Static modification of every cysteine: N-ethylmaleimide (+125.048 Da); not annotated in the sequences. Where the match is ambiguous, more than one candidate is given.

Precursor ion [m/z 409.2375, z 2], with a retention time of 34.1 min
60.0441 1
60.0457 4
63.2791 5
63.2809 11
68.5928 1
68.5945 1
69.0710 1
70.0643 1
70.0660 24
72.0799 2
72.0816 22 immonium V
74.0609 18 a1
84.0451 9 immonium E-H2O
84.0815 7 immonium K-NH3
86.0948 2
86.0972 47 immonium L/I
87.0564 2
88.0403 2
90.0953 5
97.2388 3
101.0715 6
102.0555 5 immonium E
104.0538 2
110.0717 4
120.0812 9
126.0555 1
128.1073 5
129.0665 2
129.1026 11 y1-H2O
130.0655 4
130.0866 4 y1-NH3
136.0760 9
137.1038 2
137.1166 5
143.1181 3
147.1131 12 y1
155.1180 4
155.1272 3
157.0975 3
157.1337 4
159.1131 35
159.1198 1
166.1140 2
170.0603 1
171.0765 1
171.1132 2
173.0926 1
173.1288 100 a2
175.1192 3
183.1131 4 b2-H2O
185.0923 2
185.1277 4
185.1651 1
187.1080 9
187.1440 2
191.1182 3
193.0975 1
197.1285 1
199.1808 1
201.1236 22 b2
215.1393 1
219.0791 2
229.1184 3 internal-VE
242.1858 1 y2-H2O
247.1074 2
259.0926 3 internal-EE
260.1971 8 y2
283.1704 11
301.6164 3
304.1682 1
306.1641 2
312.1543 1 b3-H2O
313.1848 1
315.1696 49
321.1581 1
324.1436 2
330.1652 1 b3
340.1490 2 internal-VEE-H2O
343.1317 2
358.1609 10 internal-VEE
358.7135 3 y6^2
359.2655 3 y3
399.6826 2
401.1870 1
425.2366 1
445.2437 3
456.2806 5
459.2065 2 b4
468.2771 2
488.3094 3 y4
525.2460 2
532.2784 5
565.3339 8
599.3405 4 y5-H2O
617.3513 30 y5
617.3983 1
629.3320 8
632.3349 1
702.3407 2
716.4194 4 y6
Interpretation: TVEEVIK
How sure: 0.99
Not ruled out: nothing close
Explained intensity: 51%
Cleavages seen: 6 of 6
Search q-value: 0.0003
Protein match: LD08195p (Unc-76, Q9W525)
Position in protein: 301-307
Taxon: Drosophila melanogaster

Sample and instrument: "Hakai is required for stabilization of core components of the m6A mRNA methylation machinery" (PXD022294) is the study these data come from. Sample species: Drosophila melanogaster. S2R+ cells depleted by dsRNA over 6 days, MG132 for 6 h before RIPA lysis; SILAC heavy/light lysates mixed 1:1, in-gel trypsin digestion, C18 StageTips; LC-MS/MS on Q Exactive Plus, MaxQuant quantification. Sample conditions: strain: S2R+; material: cells; silac mix: Hakai knockdown (heavy) vs lacZ control knockdown (light), forward. Proteolysis was carried out with trypsin. Note that the data were acquired on Q Exactive Plus with HCD fragmentation.